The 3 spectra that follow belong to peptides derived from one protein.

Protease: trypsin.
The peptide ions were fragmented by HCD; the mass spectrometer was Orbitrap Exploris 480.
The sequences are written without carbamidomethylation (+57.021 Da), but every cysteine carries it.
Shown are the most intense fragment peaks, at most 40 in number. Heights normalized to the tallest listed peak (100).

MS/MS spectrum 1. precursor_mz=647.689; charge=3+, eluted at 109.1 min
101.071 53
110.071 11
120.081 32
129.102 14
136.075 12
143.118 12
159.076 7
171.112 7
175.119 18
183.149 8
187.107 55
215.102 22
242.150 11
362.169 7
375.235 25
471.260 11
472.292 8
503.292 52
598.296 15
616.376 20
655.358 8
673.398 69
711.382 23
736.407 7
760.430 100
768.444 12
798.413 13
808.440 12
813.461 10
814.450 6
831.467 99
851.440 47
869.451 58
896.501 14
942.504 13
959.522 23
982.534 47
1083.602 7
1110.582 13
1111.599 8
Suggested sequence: DVFVHISALQASGIQSLR - 99%
Annotated peaks: immonium Q 101.071; immonium H 110.071; immonium F 120.081; internal GI-CO 143.118; internal SA 159.076; internal GI 171.112; y(1) 175.119; a(2) 187.107; b(2) 215.102; internal LQ 242.150; b(3) 362.169; y(3) 375.235; y(9)-H2O++ 471.260; y(4) 503.292; b(5) 598.296; y(5) 616.376; y(6) 673.398; b(6) 711.382; y(7) 760.430; b(7) 798.413; y(8)-H2O 813.461; y(8) 831.467; b(8)-H2O 851.440; b(8) 869.451; y(9)-NH3 942.504; y(9) 959.522; b(9) 982.534

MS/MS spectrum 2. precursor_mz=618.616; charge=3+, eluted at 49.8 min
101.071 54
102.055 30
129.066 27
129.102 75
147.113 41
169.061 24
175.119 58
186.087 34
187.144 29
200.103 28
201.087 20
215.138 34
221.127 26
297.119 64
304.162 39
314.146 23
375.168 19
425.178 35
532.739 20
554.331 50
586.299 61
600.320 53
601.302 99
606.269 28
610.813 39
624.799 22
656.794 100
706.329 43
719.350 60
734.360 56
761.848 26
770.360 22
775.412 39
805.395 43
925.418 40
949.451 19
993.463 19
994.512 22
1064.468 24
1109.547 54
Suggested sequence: EGQQVTFDTEPDRM[Oxidation]GK - 99%
Annotated peaks: immonium Q 101.071; a(1) 102.055; y(1)-H2O 129.102; y(1) 147.113; b(2)-H2O 169.061; b(3)-H2O 297.119; internal GQQ 314.146; b(4)-H2O 425.178; y(9)++ 532.739; y(10)++ 606.269; y(11)-CH4SO++ 624.799; y(11)++ 656.794; y(12)++ 706.329; y(6) 719.350; y(13)-NH3++ 761.848; y(13)++ 770.360; y(8) 949.451; y(9) 1064.468

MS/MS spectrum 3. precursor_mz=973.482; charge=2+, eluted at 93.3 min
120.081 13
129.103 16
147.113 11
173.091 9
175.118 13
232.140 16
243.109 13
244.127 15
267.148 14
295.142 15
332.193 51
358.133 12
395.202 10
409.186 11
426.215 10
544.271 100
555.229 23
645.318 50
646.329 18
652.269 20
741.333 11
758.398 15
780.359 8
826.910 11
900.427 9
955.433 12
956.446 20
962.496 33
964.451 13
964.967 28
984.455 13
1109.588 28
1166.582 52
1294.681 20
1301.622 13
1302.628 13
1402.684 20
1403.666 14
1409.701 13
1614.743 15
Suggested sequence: FFNQDKGFGFITPDGGAK - 99%
Annotated peaks: immonium F 120.081; y(1)-H2O 129.103; y(1) 147.113; internal NQ 243.109; internal DK 244.127; a(2) 267.148; b(2) 295.142; y(4) 332.193; internal NQD 358.133; b(3) 409.186; y(6) 544.271; y(7) 645.318; b(5) 652.269; y(8) 758.398; b(6) 780.359; b(17)++ 900.427; y(10) 962.496; prec-NH3++ 964.967; b(8) 984.455; y(12) 1166.582; y(13) 1294.681; b(11) 1301.622; b(11) 13C 1302.628; b(12) 1402.684; y(14) 1409.701; b(14) 1614.743

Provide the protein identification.
Cold shock protein CspA (cspA3, Q1MF20, Rhizobium johnstonii).

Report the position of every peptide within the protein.
FFNQDKGFGFITPDGGAK (9-26), DVFVHISALQASGIQSLR (27-44), EGQQVTFDTEPDRMGK (45-60).

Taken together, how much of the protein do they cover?
The sequence coverage is 52 of 70 residues, equal to 74%.